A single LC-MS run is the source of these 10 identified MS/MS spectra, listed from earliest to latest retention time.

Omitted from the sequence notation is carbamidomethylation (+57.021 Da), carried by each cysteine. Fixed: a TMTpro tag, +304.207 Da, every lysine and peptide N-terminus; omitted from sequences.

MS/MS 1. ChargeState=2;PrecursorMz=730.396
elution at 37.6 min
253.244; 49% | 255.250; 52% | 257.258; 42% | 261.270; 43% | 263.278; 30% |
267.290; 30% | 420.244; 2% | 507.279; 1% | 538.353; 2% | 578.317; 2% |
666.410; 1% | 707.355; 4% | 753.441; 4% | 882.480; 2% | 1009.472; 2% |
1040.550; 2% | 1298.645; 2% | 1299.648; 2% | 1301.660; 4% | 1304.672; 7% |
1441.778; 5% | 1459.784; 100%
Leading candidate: DSAESQSK (0.90)
PTMs: only the fixed ones; Formula: C48[13C]14H104N12[15N]4O23; Calculated monoisotopic mass: 1458.7811 Da; Share of listed intensity explained: 31%; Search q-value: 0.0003; Neutral mass: 1458.777 Da
Peak labels:
y2: 538.353
y3: 666.410
y4: 753.441
y5: 882.480
y7: 1040.550
b1: 420.244
b2: 507.279
b3: 578.317
b4: 707.355
b7: 1009.472
p: 1459.784

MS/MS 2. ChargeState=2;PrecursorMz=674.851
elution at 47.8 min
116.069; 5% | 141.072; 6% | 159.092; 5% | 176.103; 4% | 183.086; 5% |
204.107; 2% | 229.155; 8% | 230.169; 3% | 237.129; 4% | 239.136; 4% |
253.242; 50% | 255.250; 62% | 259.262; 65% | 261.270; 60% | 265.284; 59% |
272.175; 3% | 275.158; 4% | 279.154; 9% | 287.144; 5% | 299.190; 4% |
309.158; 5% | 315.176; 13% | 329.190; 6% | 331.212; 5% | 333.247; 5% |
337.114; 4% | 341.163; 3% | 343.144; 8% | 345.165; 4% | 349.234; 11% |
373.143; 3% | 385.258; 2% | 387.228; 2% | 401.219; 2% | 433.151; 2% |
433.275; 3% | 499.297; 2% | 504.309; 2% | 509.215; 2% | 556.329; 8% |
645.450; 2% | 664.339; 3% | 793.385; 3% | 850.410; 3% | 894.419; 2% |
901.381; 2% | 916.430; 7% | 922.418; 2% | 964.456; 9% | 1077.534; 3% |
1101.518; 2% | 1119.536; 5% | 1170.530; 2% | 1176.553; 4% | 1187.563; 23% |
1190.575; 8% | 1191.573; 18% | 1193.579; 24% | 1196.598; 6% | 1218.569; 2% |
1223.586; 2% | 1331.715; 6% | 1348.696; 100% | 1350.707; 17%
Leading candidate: QACEGNLPR (0.90)
PTMs: only the fixed ones; Formula: C49[13C]7H94N16[15N]2O18S; Calculated monoisotopic mass: 1347.6890 Da; Share of listed intensity explained: 21%; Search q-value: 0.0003; Neutral mass: 1347.687 Da
Peak labels:
y2: 272.175
y3: 385.258
y4: 499.297
y5: 556.329
y8: 916.430
b1: 433.275
b2: 504.309
b3: 664.339
b4: 793.385
b5: 850.410
b6: 964.456
b7: 1077.534
p: 1348.696

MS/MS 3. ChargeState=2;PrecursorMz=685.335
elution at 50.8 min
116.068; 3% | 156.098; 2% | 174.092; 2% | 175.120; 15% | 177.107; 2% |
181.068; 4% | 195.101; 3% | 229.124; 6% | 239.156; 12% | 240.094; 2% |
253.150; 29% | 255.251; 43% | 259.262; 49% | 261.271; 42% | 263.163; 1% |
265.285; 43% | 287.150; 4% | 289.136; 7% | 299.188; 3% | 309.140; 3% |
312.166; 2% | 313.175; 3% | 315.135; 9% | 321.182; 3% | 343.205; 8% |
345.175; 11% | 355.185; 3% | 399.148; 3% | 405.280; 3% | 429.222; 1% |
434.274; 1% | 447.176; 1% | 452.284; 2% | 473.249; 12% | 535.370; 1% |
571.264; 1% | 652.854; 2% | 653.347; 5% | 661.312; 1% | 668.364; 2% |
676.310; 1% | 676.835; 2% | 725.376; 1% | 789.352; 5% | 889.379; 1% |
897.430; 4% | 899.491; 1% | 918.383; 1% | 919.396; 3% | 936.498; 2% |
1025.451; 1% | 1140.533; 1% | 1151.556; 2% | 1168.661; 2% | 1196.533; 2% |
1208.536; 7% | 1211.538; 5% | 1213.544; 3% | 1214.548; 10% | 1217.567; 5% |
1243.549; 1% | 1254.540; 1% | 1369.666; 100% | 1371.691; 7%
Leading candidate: FESGGDGSPGR (0.90)
PTMs: only the fixed ones; Formula: C51[13C]7H89N15[15N]2O21; Calculated monoisotopic mass: 1368.6594 Da; Share of listed intensity explained: 27%; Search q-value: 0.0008; Species: Cricetulus griseus; Neutral mass: 1368.655 Da
Peak labels:
y1: 175.120
y5: 473.249
y9: 789.352
b1: 452.284
b3: 668.364
b4: 725.376
b6: 897.430
y3-NH3: 312.166
p: 1369.666

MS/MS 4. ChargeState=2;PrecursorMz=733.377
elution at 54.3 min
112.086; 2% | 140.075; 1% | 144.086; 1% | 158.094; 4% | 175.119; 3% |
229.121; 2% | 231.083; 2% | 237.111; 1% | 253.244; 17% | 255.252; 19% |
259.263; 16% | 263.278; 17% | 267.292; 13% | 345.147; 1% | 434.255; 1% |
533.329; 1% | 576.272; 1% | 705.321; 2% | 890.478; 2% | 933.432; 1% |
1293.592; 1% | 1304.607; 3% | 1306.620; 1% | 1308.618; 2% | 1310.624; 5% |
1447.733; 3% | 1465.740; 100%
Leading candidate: EVVEETENGR (0.90)
PTMs: only the fixed ones; Formula: C54[13C]7H101N15[15N]2O24; Calculated monoisotopic mass: 1464.7381 Da; Share of listed intensity explained: 53%; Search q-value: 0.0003; Neutral mass: 1464.739 Da
Peak labels:
y1: 175.119
y5: 576.272
y6: 705.321
y8: 933.432
b1: 434.255
b2: 533.329
b5: 890.478
y1-NH3: 158.094
p: 1465.740
immonium R-NH3: 112.086

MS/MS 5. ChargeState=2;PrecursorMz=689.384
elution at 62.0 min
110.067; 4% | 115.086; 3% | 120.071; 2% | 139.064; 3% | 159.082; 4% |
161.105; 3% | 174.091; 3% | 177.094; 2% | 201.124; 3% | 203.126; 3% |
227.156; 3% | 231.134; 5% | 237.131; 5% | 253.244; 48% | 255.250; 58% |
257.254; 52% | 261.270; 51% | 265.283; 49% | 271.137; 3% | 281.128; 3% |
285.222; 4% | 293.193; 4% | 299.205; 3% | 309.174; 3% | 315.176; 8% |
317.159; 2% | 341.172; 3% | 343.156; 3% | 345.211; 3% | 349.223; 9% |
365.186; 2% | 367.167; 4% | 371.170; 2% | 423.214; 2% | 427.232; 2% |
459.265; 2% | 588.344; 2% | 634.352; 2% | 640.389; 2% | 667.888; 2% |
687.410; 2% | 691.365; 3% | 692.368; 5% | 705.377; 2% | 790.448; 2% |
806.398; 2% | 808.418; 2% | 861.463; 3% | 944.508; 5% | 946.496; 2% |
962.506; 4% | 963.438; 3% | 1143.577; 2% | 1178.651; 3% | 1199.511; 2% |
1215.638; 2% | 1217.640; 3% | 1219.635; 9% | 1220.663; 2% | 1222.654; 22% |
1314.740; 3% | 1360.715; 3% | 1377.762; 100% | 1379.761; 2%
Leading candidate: EQEVATLQR (0.90)
PTMs: only the fixed ones; Formula: C52[13C]7H101N15[15N]2O20; Calculated monoisotopic mass: 1376.7584 Da; Share of listed intensity explained: 21%; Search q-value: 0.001; Neutral mass: 1376.753 Da
Peak labels:
y5: 588.344
y6: 687.410
y8: 944.508
b3: 691.365
b5: 861.463
b6: 962.506
p: 1377.762

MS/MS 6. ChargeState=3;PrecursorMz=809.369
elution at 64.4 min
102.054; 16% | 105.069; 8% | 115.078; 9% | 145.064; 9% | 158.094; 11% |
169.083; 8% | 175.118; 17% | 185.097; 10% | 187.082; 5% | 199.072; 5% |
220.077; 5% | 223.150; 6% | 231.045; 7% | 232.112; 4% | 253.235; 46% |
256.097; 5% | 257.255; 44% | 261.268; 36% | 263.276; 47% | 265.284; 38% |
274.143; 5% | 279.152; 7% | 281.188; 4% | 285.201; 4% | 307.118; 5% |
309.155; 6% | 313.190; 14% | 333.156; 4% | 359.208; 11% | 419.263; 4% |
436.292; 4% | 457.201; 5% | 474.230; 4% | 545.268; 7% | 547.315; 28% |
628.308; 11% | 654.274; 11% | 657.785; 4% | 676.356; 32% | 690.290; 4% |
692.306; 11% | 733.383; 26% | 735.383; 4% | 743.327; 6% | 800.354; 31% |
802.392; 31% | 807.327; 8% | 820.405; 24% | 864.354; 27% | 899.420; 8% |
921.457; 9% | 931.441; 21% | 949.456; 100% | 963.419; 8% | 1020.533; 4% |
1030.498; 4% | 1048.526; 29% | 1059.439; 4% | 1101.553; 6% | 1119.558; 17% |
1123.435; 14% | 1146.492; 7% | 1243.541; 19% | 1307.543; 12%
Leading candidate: NQEGSEVAPSCVGDM[+15.9949]ADSPR (0.99)
PTMs: oxidation on M15; Formula: C90[13C]7H157N27[15N]2O39S2; Calculated monoisotopic mass: 2425.0810 Da; Share of listed intensity explained: 61%; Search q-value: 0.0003; Neutral mass: 2425.085 Da
Peak labels:
y1: 175.118
y3: 359.208
y4: 474.230
y5: 545.268
y6: 692.306
y7: 807.327
y8: 864.354
y9: 963.419
y10: 1123.435
y12: 1307.543
y12(2+): 654.274
b1: 419.263
b2: 547.315
b3: 676.356
b4: 733.383
b5: 820.405
b6: 949.456
b7: 1048.526
b8: 1119.558
y1-NH3: 158.094
y4-NH3: 457.201
y6-CH4SO: 628.308
y7-CH4SO: 743.327
y8-CH4SO: 800.354
y9-CH4SO: 899.420
y11-CH4SO: 1146.492
y12-CH4SO: 1243.541
b5-H2O: 802.392
b6-H2O: 931.441
b7-H2O: 1030.498
b8-H2O: 1101.553
a6: 921.457
a7: 1020.533
immonium E: 102.054

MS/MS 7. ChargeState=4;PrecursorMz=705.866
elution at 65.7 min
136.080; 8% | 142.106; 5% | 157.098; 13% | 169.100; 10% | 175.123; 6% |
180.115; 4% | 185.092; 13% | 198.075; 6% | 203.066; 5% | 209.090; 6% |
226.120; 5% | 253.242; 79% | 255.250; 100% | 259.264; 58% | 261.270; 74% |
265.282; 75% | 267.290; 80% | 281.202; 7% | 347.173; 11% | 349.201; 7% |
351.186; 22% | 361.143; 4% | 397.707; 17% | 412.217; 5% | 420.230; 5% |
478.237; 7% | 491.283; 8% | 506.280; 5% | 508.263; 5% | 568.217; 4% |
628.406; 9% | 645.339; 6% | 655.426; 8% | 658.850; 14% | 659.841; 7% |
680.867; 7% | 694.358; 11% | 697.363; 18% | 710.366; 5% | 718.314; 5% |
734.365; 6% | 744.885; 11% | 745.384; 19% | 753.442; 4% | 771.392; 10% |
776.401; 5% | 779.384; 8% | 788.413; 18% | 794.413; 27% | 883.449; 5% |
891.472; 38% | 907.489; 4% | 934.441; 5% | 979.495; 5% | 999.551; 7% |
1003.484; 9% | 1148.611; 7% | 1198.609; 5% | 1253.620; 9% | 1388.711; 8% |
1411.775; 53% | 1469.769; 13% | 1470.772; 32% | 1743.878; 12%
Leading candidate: RAAQPEEETATSPAVSPPPQPAER (0.90)
PTMs: only the fixed ones; Formula: C114[13C]7H195N33[15N]2O42; Calculated monoisotopic mass: 2819.4374 Da; Share of listed intensity explained: 23%; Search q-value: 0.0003; Species: Cricetulus griseus; Neutral mass: 2819.435 Da
Peak labels:
y6: 697.363
y7: 794.413
y7(2+): 397.707
y8: 891.472
y11: 1148.611
b9(2+): 658.850
b10(2+): 694.358
b11(2+): 744.885
b12(2+): 788.413
b14: 1743.878
y7-H2O: 776.401
b8-NH3: 1198.609
b11-H2O: 1470.772
b12-H2O(2+): 779.384
b11(2+) isotope: 745.384

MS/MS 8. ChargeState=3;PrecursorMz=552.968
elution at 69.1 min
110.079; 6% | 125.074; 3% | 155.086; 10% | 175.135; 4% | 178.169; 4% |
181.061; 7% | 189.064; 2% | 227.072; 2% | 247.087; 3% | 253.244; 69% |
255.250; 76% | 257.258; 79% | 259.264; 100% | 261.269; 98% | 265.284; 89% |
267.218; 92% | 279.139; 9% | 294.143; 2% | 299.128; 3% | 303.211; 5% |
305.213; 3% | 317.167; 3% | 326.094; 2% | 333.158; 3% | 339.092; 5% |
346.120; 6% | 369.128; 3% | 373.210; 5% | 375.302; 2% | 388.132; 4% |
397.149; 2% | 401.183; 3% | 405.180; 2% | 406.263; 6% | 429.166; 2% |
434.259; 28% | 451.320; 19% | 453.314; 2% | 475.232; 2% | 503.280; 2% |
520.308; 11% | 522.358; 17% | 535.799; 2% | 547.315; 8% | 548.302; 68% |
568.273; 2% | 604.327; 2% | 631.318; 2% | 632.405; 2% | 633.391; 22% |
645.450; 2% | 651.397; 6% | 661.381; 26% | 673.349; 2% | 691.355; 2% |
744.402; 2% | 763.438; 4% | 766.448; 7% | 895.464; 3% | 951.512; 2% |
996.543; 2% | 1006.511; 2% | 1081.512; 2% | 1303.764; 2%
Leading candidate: ENITEDEAK (0.99)
PTMs: only the fixed ones; Formula: C58[13C]14H119N13[15N]4O26; Calculated monoisotopic mass: 1655.8863 Da; Share of listed intensity explained: 22%; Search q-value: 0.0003; Neutral mass: 1655.882 Da
Peak labels:
y1: 451.320
y2: 522.358
y3: 651.397
y5: 895.464
b1: 434.259
b2: 548.302
b3: 661.381
b6: 1006.511
a1: 406.263
a2: 520.308
a3: 633.391
intact tag: 305.213

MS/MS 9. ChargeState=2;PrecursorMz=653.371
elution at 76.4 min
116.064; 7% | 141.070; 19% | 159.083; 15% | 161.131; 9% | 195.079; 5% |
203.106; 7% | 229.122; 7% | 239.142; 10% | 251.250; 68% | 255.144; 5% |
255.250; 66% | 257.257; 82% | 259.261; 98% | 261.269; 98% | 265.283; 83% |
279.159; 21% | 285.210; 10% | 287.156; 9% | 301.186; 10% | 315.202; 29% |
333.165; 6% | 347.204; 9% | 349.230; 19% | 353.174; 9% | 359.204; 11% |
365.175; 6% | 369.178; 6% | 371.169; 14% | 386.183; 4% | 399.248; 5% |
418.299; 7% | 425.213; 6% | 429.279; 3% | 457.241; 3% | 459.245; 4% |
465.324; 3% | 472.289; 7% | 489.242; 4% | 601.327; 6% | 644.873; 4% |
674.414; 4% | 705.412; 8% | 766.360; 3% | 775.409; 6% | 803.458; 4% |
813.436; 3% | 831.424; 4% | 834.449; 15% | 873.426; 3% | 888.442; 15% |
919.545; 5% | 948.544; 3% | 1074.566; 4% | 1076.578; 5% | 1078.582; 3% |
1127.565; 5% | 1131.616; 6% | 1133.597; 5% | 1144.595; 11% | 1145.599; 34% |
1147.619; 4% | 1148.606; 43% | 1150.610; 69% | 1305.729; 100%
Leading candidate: LGTEEISPR (0.90)
PTMs: only the fixed ones; Formula: C50[13C]7H97N13[15N]2O19; Calculated monoisotopic mass: 1304.7261 Da; Share of listed intensity explained: 16%; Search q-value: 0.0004; Species: Cricetulus griseus; Neutral mass: 1304.727 Da
Peak labels:
y3: 359.204
y4: 472.289
y5: 601.327
y7: 831.424
y8: 888.442
b1: 418.299
b4: 705.412
b5: 834.449
b8: 1131.616
y2-NH3: 255.144
p: 1305.729

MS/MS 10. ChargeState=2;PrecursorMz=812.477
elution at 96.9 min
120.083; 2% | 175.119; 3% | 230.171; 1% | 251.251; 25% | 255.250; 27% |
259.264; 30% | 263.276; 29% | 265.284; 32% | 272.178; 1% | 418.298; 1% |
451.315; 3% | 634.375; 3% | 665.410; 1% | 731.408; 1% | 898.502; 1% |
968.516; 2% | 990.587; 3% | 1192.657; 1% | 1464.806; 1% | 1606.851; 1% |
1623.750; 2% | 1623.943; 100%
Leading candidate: ISEPEVDVK (0.90)
PTMs: only the fixed ones; Formula: C60[13C]14H124N12[15N]4O23; Calculated monoisotopic mass: 1622.9376 Da; Share of listed intensity explained: 41%; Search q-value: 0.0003; Neutral mass: 1622.939 Da
Peak labels:
y1: 451.315
y3: 665.410
y6: 990.587
b1: 418.298
b3: 634.375
p: 1623.943

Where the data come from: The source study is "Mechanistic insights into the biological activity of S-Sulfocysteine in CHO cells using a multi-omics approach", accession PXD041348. The origin of the sample is Cricetulus griseus. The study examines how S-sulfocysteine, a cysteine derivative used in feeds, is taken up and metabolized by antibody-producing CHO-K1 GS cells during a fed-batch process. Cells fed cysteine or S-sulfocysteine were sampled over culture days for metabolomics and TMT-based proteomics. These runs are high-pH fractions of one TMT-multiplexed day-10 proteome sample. Proteins were proteolysed with trypsin. Instrument = timsTOF Pro.